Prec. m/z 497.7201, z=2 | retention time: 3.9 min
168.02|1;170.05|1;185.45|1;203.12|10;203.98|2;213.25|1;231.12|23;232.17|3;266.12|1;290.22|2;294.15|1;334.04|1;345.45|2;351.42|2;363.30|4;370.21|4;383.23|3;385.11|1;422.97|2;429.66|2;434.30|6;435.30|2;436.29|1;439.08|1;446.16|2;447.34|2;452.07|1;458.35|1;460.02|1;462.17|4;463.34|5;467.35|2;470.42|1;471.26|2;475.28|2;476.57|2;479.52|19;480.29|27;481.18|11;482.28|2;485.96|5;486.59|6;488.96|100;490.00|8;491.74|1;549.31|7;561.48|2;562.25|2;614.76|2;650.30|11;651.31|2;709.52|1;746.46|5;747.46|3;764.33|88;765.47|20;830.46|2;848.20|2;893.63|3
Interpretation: TENTDATDK
Posterior probability: 0.99
Modifications: none | Chemical formula: C38H63N11O20 | Monoisotopic mass: 993.4251 Da | Share of listed intensity explained: 64% | Backbone bonds with an ion: 5 of 8 | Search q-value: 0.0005 | From protein: Arabinogalactan oligomer / maltooligosaccharide transport system substrate-binding protein (SAMN02745229_03142, A0A1M6BE07) | Location: 37-45 | Taxon: Butyrivibrio fibrisolvens | Neutral mass: 993.426 Da | Order not fixed by the main ion series: T1-E2, T7-K9
Marked peaks: 363.30 (y3), 434.30 (y4), 549.31 (y5), 650.30 (y6), 764.33 (y7), 231.12 (b2), 746.46 (y7-H2O), 203.12 (a2), 488.96 (precursor-H2O(2+)), 435.30 (y4+i), 651.31 (y6+i), 747.46 (y7-H2O+i), 765.47 (y7+i)

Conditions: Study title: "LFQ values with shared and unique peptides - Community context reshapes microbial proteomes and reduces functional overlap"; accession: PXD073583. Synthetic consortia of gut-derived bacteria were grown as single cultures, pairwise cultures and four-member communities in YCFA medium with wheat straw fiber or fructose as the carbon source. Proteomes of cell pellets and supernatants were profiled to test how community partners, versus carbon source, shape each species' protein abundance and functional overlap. Proteolysis: trypsin. Acquired with CID fragmentation. The fragment scans are low resolution (about ±0.5 m/z).